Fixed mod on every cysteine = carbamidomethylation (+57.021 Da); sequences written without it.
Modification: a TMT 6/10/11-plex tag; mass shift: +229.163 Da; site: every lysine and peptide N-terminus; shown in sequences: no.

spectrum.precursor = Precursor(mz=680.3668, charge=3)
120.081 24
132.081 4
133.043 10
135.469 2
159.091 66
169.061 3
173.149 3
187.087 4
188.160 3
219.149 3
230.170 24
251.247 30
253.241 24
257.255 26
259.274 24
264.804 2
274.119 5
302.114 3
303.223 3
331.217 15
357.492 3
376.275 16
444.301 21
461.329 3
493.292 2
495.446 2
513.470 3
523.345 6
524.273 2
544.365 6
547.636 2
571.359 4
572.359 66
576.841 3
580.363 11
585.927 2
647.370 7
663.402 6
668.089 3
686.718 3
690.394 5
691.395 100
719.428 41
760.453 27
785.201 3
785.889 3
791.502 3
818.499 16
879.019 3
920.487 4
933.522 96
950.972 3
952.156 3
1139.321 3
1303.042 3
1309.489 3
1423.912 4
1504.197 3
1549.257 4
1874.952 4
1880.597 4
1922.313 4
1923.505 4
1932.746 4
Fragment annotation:
  120.081 imm(F)
  133.043 imm(C(cam))
  159.091 imm(W)
  230.170 whole tag
  274.119 internal DW-28
  302.114 internal DW
  303.223 a1
  331.217 b1
  376.275 y1
  444.301 b2
  523.345 y2
  544.365 a3
  572.359 b3
  580.363 y3
  663.402 y4
  719.428 b4
  760.453 y5
  818.499 b5
  920.487 y6
  933.522 b6
Assignment: TIQFVDWCPT[Dehydrated]GFK
Conf.: very likely
Lower-ranked matches: none close
PTMs: dehydration on T10
Elemental formula: C91[13C]8H145N19[15N]2O23S
Precursor mass error: +1.7 ppm
Intensity explained: 58%
Neutral mass: 2038.079 Da

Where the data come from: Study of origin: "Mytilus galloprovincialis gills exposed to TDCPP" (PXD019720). Organism of origin: Mytilus galloprovincialis. The proteins underwent trypsin digestion. Note that the instrument was LTQ Orbitrap Elite.